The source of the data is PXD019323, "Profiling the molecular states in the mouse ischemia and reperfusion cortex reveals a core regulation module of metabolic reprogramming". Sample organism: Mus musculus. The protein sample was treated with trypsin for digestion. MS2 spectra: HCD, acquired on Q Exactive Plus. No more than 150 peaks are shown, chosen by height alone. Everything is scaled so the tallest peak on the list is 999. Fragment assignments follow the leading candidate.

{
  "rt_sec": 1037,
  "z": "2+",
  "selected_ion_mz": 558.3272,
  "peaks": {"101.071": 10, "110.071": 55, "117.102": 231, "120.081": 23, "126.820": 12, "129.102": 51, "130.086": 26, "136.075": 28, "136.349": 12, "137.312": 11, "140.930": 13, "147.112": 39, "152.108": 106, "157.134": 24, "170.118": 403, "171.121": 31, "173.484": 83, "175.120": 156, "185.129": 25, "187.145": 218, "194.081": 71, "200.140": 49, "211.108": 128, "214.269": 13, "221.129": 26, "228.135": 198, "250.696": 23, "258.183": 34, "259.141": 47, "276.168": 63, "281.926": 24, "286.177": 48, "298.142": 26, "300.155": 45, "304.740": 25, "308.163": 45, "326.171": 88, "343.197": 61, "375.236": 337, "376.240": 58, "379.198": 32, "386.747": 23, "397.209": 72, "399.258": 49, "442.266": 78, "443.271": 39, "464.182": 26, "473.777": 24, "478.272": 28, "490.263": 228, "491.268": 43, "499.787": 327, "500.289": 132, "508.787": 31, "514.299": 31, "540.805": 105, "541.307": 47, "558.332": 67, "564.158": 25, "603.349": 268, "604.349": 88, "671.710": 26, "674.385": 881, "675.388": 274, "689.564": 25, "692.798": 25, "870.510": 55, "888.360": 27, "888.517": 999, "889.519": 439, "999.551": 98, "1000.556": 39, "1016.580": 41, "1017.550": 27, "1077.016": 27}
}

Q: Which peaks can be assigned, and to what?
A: y1 at 175.120; y2 at 276.168; y3 at 375.236; y4 at 490.263; y5 at 603.349; y6 at 674.385; y7 at 888.517; y8 at 1016.580; y8^2 at 508.787; b2 at 228.135; b3 at 442.266; y2-17 at 259.141; y7-18 at 870.510; y8-17 at 999.551; y8-18^2 at 499.787; b2-17 at 211.108; a2 at 200.140; int. AL-28 at 157.134; int. AL at 185.129; int. K[hydroxyisobutyryl]A-28 at 258.183; int. K[hydroxyisobutyryl]A at 286.177; int. ALD at 300.155; int. QK[hydroxyisobutyryl] at 343.197; int. K[hydroxyisobutyryl]AL at 399.258; imm Q at 101.071; y3 M+1 at 376.240; b3 M+1 at 443.271; y4 M+1 at 491.268; y8-18^2 M+1 at 500.289; y5 M+1 at 604.349; y6 M+1 at 675.388; y7 M+1 at 889.519; y8-17 M+1 at 1000.556

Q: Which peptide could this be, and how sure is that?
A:
* VQK[hydroxyisobutyryl]ALDVTR, 0.90